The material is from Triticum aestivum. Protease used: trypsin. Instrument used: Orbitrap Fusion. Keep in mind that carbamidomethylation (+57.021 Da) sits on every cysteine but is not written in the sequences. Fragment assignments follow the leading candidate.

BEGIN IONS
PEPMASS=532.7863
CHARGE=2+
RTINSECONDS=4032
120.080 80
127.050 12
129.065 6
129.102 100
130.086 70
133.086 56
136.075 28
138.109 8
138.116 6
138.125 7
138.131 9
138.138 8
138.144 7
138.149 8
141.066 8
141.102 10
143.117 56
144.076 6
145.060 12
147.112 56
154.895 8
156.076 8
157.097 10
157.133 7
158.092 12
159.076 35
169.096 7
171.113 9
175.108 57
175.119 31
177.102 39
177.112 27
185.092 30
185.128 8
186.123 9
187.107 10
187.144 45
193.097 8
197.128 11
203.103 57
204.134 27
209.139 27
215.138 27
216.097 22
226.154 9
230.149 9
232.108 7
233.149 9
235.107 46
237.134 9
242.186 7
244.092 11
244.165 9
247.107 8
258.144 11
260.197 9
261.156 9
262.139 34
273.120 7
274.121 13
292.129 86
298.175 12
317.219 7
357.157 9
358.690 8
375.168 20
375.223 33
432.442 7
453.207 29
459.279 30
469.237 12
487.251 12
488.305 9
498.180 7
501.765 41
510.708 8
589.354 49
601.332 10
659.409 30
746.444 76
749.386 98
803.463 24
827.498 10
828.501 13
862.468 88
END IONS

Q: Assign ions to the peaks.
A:
y1 +K: 147.11
y2 +D: 262.14
y3 +I: 375.22
y4 +I: 488.31
y5 +T: 589.35
y6 +C: 749.39
y7 +L: 862.47
b2 +TT: 203.10
y1-H2O: 129.10
y1-NH3: 130.09
b2-H2O: 185.09
b3-H2O: 298.18
a2: 175.11
TLC-H2O internal: 357.16
TLC internal: 375.17

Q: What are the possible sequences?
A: TTLCTIIDK [almost certain]

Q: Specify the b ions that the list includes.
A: b2.

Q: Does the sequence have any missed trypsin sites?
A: None present.

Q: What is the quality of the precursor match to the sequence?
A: Since the calculated m/z is 532.7864, the error works out to -0.3 ppm.